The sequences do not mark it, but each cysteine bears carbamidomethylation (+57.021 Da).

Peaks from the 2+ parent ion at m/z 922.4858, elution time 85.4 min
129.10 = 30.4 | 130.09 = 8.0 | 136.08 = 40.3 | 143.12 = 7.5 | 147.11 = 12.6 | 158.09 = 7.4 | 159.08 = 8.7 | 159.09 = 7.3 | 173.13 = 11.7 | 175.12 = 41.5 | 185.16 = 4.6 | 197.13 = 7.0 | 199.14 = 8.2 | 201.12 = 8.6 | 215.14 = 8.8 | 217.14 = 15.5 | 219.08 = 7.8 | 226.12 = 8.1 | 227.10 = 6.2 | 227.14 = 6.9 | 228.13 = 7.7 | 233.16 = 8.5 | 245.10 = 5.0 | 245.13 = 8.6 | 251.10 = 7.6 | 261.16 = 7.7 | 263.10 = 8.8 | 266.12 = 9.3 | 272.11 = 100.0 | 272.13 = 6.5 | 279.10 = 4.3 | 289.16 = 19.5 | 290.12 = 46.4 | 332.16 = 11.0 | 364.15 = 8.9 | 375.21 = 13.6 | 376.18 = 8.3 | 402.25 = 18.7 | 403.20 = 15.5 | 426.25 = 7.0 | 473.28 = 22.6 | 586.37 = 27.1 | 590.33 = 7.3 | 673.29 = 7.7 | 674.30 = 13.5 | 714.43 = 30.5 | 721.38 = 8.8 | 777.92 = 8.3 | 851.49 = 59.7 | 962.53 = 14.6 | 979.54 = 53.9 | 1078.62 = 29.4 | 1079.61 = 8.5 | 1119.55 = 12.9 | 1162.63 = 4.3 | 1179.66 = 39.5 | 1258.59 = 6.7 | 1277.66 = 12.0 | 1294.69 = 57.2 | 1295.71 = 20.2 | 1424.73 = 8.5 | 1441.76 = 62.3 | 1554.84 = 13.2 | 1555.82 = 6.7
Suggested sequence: ASMLFDTVQHQLALNR (near certain)
Formula: C80H130N24O24S
Mass error: +8.7 ppm
Share of listed intensity explained: 77%
Bonds covered: 14 of 15
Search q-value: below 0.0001
Precursor neutral mass: 1842.957 Da
Assigned peaks: 158.09: y1-NH3 | 159.08: b2 | 173.13: internal TV-CO | 175.12: y1 | 201.12: internal TV | 217.14: internal ML-CO | 219.08: internal SM | 228.13: internal VQ | 233.16: internal LF-CO | 245.13: internal ML | 261.16: internal LF | 263.10: internal FD | 266.12: internal QH | 272.11: b3-H2O | 272.13: y2-NH3 | 289.16: y2 | 290.12: b3 | 332.16: internal SML | 364.15: internal FDT | 375.21: a4 | 376.18: internal LFD | 402.25: y3 | 403.20: b4 | 473.28: y4 | 586.37: y5 | 590.33: y10²⁺ | 714.43: y6 | 721.38: y12²⁺ | 777.92: y13²⁺ | 851.49: y7 | 962.53: y8-NH3 | 979.54: y8 | 1078.62: y9 | 1162.63: y10-NH3 | 1179.66: y10 | 1258.59: b11 | 1277.66: y11-NH3 | 1294.69: y11 | 1441.76: y12 | 1554.84: y13

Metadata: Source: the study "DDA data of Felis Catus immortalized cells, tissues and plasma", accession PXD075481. The material is from Felis catus. Sample conditions: material: brain tissue; health: healthy. Proteolysis: trypsin. Instrument: Q Exactive HF; fragmentation: HCD.